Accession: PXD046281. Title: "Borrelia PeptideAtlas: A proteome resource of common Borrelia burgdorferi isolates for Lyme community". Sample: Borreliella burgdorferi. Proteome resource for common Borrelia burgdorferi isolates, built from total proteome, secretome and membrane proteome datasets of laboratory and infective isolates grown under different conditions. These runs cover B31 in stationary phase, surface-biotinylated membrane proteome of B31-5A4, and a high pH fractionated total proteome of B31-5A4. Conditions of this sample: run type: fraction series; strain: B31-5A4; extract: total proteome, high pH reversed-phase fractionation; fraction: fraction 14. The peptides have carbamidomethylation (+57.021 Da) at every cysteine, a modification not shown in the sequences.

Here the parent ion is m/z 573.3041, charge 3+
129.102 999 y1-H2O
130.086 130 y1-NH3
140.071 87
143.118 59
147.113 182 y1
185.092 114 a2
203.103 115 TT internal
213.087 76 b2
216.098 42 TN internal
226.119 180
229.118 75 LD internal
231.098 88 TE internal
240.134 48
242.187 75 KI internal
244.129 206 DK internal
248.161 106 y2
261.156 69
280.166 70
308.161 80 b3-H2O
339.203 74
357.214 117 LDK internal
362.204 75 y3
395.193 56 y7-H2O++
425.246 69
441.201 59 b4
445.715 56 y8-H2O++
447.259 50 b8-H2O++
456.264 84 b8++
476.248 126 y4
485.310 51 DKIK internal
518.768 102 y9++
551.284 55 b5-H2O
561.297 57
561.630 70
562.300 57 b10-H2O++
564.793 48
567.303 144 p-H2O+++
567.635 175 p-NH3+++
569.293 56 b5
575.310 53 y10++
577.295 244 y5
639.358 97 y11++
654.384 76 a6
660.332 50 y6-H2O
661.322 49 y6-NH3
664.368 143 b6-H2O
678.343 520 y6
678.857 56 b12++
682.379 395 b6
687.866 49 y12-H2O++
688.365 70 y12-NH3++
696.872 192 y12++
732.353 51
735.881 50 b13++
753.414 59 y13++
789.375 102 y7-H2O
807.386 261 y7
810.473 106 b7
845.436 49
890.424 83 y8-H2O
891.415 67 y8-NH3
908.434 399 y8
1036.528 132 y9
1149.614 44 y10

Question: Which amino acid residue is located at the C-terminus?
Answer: K (lysine).

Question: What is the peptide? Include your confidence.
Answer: [Glu->pyro-Glu]-ETLDKIKTETTNNTK [near certain, 99%]

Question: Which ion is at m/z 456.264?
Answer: The ion b8++ accounts for m/z 456.264: the first 8 residues (ETLDKIKT), charge 2+.